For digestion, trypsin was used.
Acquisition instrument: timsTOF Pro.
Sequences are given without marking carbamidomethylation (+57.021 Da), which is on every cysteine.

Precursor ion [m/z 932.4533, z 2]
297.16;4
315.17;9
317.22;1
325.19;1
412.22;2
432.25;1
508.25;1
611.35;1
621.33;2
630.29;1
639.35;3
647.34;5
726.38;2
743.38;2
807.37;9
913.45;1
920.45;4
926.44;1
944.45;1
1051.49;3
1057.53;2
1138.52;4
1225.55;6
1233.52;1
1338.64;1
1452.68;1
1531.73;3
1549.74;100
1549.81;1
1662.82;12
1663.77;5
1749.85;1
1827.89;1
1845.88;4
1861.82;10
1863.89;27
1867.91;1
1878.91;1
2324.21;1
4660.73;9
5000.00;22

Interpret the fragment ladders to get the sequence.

The precursor's neutral mass is 1862.892 Da, given m/z 932.4533 and charge 2+.

y series (read from the C-terminus; start 19.018, water plus a proton):
y? 317.22: +298.20 = an unassigned stretch
y? 432.25: +115.03 = D
y? 647.34: +215.09 = possibly N + T, or Q + S
y? 807.37: +160.03 = C(+57.02)
y? 920.45: +113.08 = L/I
y? 1051.49: +131.04 = M
y? 1138.52: +87.03 = S
y? 1225.55: +87.03 = S
y? 1338.64: +113.09 = L/I
y? 1452.68: +114.04 = a gap consistent with N, or G + G
y? 1549.74: +97.06 = P
y? 1662.82: +113.08 = L/I
y? 1749.85: +87.03 = S
Remainder from the last y ion to MH+: 114.05 = N

Reading the b ions from the N-terminus, with a proton (1.007) as the start:
b? 315.17: +314.16 = possibly K + W
b? 412.22: +97.05 = P
b? 639.35: +227.13 = possibly A + R, or L/I + N, or Q + V
b? 726.38: +87.03 = S
b? 944.45: +218.07 = possibly A + M(+15.99), or M + S
b? 1057.53: +113.08 = L/I

Putting the steps together: NSLP<114.04>LSSMLC<215.09>D<298.20>. This is not a full sequence. I and L are not distinguished.

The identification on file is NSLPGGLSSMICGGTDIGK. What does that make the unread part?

- GG: calculated 114.043, observed 114.04
- GGT: calculated 215.091, observed 215.09
- IGK: calculated 298.200, observed 298.20
The peptide's calculated mass is 1862.887 Da.

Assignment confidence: 99%
Explained peaks: b3-H2O 297.16 | b3 315.17 | y3 317.22 | int LPGG 325.19 | b4 412.22 | y4 432.25 | b6-H2O 508.25 | a7 611.35 | b7-H2O 621.33 | b7 639.35 | y7 647.34 | b8 726.38 | y8 807.37 | y9 920.45 | b10-H2O 926.44 | b10 944.45 | y10 1051.49 | b11 1057.53 | y11 1138.52 | y12 1225.55 | y13 1338.64 | y15 1452.68 | y16-H2O 1531.73 | y16 1549.74 | y17 1662.82 | y18 1749.85 | precursor 1863.89